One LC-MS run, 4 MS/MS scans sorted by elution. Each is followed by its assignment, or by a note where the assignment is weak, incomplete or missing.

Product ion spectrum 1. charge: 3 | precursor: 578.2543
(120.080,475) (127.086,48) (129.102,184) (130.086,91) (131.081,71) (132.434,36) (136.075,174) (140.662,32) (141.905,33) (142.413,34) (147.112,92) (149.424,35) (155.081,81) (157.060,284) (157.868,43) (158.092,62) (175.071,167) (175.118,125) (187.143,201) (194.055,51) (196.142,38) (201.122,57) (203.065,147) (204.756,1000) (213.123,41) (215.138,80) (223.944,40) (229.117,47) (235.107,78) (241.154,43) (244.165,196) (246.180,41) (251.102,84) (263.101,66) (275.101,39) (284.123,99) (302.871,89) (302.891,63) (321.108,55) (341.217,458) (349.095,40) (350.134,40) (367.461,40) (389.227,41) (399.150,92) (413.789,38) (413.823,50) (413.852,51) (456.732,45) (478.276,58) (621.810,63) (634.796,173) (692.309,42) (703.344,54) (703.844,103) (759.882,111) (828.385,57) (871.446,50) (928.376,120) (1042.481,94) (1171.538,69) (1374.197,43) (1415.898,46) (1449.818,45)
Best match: SDFDPGQ(deam)DTYQHPPK (confidence 55%) / SDFDPGQDTYQ(deam)HPPK (confidence 40%)
Protein: Aconitate hydratase, mitochondrial (Aco2, Q99KI0)
Protein's organism: Mus musculus
Observed mass: 1731.741 Da
Labelled peaks for the first candidate: {"imm(F)": 120.080, "y1-H2O": 129.102, "y1-NH3": 130.086, "imm(Y)": 136.075, "y1": 147.112, "a2": 175.071, "b2": 203.065, "y2": 244.165, "internal PGQ(deam)": 284.123, "y3": 341.217, "b3": 350.134, "internal DPGQ(deam)": 399.150, "y4": 478.276, "y11++": 634.796, "y12++": 692.309, "y10": 1171.538}

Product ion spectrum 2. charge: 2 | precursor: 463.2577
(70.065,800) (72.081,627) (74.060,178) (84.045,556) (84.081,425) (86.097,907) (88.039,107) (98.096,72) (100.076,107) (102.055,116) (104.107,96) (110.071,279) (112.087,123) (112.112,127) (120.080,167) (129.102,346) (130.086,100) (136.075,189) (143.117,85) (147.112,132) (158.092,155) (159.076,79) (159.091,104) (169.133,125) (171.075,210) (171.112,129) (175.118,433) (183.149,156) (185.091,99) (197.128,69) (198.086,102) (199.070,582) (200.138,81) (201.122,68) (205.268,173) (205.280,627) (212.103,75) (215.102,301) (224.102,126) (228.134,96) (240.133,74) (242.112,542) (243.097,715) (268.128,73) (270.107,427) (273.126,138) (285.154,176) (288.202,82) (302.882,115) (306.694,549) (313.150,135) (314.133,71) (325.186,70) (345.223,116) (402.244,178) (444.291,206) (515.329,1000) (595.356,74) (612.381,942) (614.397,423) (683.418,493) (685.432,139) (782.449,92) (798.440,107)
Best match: (+26)-TDAPLNIR (confidence 85%)
Modifications: an acetaldehyde adduct on the N-terminus
Calculated mass: 924.5029 Da
Mass error: -2.2 ppm
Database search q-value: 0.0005
Protein: Heat shock protein 75 kDa, mitochondrial (Trap1, Q9CQN1)
Protein's organism: Mus musculus
Observed mass: 924.501 Da
Labelled peaks: {"imm(P)": 70.065, "imm(T)": 74.060, "imm(L/I)": 86.097, "imm(D)": 88.039, "a1": 100.076, "imm(R-NH3)": 112.087, "y1-NH3": 158.092, "y1": 175.118, "internal LN-CO": 200.138, "a2": 215.102, "internal LN": 228.134, "b2": 243.097, "y2": 288.202, "y5++": 306.694, "b3": 314.133, "internal PLN": 325.186, "y3": 402.244, "y4": 515.329, "y5-NH3": 595.356, "y5": 612.381, "y6": 683.418, "y7": 798.440}

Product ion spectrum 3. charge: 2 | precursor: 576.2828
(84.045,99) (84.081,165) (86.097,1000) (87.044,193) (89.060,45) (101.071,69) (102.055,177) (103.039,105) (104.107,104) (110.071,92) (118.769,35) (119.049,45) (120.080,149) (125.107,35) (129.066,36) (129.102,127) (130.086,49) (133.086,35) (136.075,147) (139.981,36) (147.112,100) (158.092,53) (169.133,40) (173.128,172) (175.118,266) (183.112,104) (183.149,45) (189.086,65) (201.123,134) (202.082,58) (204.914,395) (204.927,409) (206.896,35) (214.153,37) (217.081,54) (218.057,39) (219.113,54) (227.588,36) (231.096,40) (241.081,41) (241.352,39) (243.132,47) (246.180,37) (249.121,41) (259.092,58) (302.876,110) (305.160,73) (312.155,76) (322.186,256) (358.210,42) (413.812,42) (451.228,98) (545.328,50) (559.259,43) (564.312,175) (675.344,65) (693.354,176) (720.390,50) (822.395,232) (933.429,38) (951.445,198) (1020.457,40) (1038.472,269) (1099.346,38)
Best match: LSEQ(deam)ELEFR (confidence 99%)
Modifications: deamidation on Q4
Calculated mass: 1150.5506 Da
Mass error: +0.4 ppm
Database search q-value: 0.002
Protein: MICOS complex subunit Mic60 (Immt, Q8CAQ8)
Protein's organism: Mus musculus
Observed mass: 1150.551 Da
Labelled peaks: {"imm(E-H2O)": 84.045, "imm(L/I)": 86.097, "imm(E)": 102.055, "imm(F)": 120.080, "y1-NH3": 158.092, "a2": 173.128, "y1": 175.118, "b2-H2O": 183.112, "internal SE-CO": 189.086, "b2": 201.123, "internal SE": 217.081, "internal EQ(deam)-CO": 231.096, "internal EQ(deam)-H2O": 241.081, "internal EL": 243.132, "internal EQ(deam)": 259.092, "y2-NH3": 305.160, "b3-H2O": 312.155, "y2": 322.186, "y3": 451.228, "y4": 564.312, "y5-H2O": 675.344, "y5": 693.354, "y6": 822.395, "y7-H2O": 933.429, "y7": 951.445, "y8-H2O": 1020.457, "y8": 1038.472}

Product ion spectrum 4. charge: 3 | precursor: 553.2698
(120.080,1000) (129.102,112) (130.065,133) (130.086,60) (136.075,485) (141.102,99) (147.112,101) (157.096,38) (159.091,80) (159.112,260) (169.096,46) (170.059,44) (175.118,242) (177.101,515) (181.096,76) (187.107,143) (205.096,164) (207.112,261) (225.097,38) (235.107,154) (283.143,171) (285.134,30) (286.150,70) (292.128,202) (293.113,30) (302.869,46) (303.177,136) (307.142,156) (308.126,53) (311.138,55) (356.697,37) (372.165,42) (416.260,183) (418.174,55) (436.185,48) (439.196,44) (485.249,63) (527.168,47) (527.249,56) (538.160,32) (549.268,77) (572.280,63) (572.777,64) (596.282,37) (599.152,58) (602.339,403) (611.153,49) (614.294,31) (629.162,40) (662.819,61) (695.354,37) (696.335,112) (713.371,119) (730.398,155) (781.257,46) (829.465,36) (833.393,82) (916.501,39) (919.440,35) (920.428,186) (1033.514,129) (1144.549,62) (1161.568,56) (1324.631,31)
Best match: VSFYQLSHFLQ(deam)C(cam)K (confidence 99%)
Modifications: deamidation on Q11 and carbamidomethylation on C12
Calculated mass: 1656.7970 Da
Mass error: -5.7 ppm
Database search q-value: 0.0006
Protein: Sarcoplasmic/endoplasmic reticulum calcium ATPase 2 (Atp2a2, O55143)
Protein's organism: Mus musculus
Observed mass: 1656.788 Da
Labelled peaks: {"imm(F)": 120.080, "y1-H2O": 129.102, "y1-NH3": 130.086, "imm(Y)": 136.075, "y1": 147.112, "a2": 159.112, "b2-H2O": 169.096, "b2": 187.107, "internal SF-CO": 207.112, "internal SH": 225.097, "internal SF": 235.107, "internal FY-CO": 283.143, "internal HF": 285.134, "internal YQ": 292.128, "y2": 307.142, "internal FY": 311.138, "internal SHF": 372.165, "y3-H2O": 418.174, "y3": 436.185, "internal FYQ": 439.196, "internal LSHF": 485.249, "y4": 549.268, "y9-H2O++": 572.280, "y9-NH3++": 572.777, "y10++": 662.819, "y5": 696.335, "y6": 833.393, "y7": 920.428, "y8": 1033.514, "y9-NH3": 1144.549, "y9": 1161.568, "y10": 1324.631}

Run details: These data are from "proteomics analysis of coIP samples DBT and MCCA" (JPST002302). Taxon: Mus musculus. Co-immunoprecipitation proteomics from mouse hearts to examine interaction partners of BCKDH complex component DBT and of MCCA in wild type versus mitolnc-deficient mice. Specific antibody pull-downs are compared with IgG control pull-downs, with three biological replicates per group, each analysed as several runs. Digestion: trypsin. MS/MS on Q Exactive, fragmentation by HCD.